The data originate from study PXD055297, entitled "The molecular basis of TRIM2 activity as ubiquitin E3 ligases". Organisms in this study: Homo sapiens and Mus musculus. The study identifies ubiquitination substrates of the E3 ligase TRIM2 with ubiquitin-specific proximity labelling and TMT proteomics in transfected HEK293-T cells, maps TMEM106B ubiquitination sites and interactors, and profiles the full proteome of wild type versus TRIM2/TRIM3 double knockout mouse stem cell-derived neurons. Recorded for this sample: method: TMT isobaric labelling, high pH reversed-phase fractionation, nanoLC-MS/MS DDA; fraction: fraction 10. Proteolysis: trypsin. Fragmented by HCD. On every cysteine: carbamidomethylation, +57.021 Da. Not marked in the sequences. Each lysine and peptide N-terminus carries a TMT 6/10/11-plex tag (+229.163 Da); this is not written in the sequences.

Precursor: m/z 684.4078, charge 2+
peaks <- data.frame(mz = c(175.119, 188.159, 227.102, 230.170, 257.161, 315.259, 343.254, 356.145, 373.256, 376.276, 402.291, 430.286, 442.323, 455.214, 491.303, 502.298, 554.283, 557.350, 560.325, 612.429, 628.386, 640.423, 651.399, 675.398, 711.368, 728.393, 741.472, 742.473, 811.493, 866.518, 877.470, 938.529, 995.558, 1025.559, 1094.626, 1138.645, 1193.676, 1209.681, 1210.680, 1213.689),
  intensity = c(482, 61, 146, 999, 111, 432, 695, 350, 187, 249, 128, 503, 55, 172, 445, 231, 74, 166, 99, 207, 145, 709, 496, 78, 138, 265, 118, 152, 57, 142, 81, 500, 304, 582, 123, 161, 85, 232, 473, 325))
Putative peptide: LSPIPEEVVR [99%]
Modified residues: only the fixed ones
Formula: C59[13C]4H107N14[15N]O18
Calculated mass: 1366.8023 Da
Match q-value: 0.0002
From protein: Remodeling and spacing factor 1 (Rsf1, E9PWW9)
Taxon: Mus musculus
Peaks accounted for: 175.119 = y1+; 373.256 = y3+; 502.298 = y4+; 728.393 = y6+; 938.529 = y8+; 1025.559 = y9+; 343.254 = b1+; 430.286 = b2+; 640.423 = b4+; 866.518 = b6+; 995.558 = b7+; 1094.626 = b8+; 257.161 = y2-NH3+; 711.368 = y6-NH3+; 315.259 = a1+; 402.291 = a2+; 612.429 = a4+; 675.398 = precursor-H2O++; 227.102 = internal-PE; 356.145 = internal-PEE; 455.214 = internal-PEEV; 554.283 = internal-PEEVV; 230.170 = tag ion